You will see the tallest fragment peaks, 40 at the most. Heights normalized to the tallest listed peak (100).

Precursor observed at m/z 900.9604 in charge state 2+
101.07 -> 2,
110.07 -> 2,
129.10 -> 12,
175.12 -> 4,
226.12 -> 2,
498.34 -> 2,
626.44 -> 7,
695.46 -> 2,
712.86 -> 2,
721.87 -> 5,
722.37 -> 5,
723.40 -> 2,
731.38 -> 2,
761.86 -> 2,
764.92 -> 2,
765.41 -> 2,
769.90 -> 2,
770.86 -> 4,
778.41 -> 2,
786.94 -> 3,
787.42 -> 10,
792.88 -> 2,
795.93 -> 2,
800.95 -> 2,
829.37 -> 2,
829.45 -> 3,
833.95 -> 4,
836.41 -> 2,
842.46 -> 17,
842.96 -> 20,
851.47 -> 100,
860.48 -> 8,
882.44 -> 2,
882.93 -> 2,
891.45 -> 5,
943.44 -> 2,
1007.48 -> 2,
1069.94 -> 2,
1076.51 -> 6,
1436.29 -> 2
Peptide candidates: unassigned
Observed mass: 1799.906 Da

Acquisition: The sample was obtained from Homo sapiens. The experiment used Q Exactive HF as its mass spectrometer.